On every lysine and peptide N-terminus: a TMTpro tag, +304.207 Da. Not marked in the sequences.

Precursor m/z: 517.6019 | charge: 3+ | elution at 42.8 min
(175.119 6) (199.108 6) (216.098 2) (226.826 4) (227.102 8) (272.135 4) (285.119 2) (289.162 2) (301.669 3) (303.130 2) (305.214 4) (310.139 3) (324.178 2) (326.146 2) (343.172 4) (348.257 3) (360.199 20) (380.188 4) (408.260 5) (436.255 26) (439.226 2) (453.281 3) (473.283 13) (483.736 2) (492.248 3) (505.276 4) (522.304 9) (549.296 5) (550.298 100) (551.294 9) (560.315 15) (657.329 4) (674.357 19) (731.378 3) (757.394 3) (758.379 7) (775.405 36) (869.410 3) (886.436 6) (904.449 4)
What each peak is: y1 175.119; int(PE-CO) 199.108; int(TN) 216.098; int(PE) 227.102; y2-NH3 272.135; int(TNS-H2O) 285.119; y2 289.162; int(TNS) 303.130; tag ion 305.214; y3-NH3 343.172; y3 360.199; a1 408.260; b1 436.255; y4 473.283; y9-H2O^2+ 492.248; a2 522.304; b2 550.298; y5 560.315; y6-NH3 657.329; y6 674.357; y7-H2O 757.394; b4-H2O 758.379; y7 775.405; y8-H2O 886.436; y8 904.449
Ranked matches:
* MNPETNSIANR | 99%
Monoisotopic mass: 1549.7843 Da
Matched intensity: 86%
Cleavages seen: 10 of 10
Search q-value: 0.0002
Neutral mass: 1549.784 Da
Order taken from the database: none

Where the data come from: The enzyme used for digestion was trypsin. Instrument | Orbitrap Fusion Lumos.